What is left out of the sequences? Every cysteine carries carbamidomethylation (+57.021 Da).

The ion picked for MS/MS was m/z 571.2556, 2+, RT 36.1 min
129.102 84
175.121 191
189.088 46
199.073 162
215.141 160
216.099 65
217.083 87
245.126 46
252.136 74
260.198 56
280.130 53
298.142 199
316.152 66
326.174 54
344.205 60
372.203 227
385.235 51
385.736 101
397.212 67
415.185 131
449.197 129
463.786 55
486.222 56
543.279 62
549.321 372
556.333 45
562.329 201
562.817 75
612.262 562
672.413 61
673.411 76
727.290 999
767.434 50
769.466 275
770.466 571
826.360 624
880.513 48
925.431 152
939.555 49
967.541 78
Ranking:
1) ESVVDYCNR, 99%
Molecular formula: C46H72N14O18S; Precursor error: +8.5 ppm; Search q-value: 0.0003; From protein: Translocation protein SEC62 (SEC62, Q99442); Position in protein: 76-84; Species: Homo sapiens; Measured neutral mass: 1140.497 Da; Order not shown by the fragments: E1-S2, C7-N8
Fragment matches: 175.12 = y1 +R; 449.20 = y3 +CN; 612.26 = y4 +Y; 727.29 = y5 +D; 826.36 = y6 +V; 925.43 = y7 +V; 217.08 = b2 +ES; 316.15 = b3 +V; 199.07 = b2-H2O; 298.14 = b3-H2O; 397.21 = b4-H2O; 189.09 = a2

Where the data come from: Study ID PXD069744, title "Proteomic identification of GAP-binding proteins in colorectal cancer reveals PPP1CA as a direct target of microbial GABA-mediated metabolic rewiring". The origin of the sample is Homo sapiens. Sample details: strain: RKO; material: cell lysate; health: colorectal cancer; treatment: vehicle (DMSO). Digest: trypsin. How were the spectra acquired? On Orbitrap Fusion Lumos, using HCD.